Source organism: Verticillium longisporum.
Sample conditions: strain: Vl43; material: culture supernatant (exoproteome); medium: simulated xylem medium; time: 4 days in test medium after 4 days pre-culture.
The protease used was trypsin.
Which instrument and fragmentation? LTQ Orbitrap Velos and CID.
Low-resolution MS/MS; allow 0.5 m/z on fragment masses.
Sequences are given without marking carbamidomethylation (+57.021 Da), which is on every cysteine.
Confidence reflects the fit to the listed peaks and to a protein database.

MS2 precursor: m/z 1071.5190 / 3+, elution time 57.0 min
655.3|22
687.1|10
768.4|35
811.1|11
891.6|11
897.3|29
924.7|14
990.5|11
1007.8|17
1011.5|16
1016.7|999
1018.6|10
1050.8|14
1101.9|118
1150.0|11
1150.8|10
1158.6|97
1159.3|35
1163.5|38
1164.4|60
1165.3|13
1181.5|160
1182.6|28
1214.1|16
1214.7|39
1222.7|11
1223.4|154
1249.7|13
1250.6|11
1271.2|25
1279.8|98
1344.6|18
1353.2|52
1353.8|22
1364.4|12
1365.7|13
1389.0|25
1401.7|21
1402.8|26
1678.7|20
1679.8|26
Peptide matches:
* SDYAAFIENGIPSGGLFTGAEVPKTEEEQR 0.90
PTMs: none
Monoisotopic mass: 3211.5310 Da
Precursor error: +1.3 ppm
Share of listed intensity explained: 81%
Backbone bonds with an ion: 7 of 29
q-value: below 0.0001
Neutral mass: 3211.535 Da
Residues the ladder does not order: S1-A4, G10-I11, P12-R30
Peak labels: 655.3 [b6], 768.4 [b7], 897.3 [b8], 1016.7 [y19++ or y8], 1101.9 [y21++], 1158.6 [y22++], 1163.5 [b11-H2O], 1164.4 [b11-NH3], 1165.3 [b11-NH3 iso1], 1181.5 [b11], 1182.6 [b11 iso1], 1223.4 [y23++], 1279.8 [y24++], 1353.2 [y25++], 1389.0 [y26++]